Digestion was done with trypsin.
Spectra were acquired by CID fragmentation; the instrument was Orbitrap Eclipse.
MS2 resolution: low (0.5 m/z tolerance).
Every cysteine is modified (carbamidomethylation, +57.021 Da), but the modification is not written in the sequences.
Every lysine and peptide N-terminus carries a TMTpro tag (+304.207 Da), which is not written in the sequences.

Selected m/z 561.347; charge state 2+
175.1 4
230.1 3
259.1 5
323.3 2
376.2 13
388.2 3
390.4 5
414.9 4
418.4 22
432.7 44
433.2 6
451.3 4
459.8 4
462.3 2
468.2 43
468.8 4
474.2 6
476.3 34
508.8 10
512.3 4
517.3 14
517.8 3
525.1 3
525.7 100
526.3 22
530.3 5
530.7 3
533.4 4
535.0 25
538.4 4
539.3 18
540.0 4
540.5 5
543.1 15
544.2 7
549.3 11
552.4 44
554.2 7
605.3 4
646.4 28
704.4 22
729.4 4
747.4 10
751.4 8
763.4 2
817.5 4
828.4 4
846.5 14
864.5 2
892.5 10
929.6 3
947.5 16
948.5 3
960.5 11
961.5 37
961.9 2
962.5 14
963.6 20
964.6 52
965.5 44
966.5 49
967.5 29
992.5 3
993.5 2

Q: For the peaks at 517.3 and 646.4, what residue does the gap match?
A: The gap is 129.1, which matches glutamate (E), residue mass 129.0.

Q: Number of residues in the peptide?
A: Length: 7 residues.

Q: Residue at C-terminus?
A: Residue: arginine (R).

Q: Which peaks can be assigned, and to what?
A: y1 at 175.1 | y4 at 476.3 | y5 at 605.3 | y6 at 704.4 | b1 at 418.4 | b2 at 517.3 | b3 at 646.4 | b4 at 747.4 | b5 at 846.5 | b6 at 947.5 | y2-NH3 at 259.1 | b4-H2O at 729.4 | b5-H2O at 828.4 | b6-H2O at 929.6 | a1 at 390.4 | p-H2O(2+) at 552.4 | b6 M+1 at 948.5

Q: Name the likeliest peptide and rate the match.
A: IVETVTR (99%)

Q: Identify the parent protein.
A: 30S ribosomal protein S10 (rpsJ, A0ABY3WJH0), residues 25 to 31.

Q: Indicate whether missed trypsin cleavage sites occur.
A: The peptide contains none.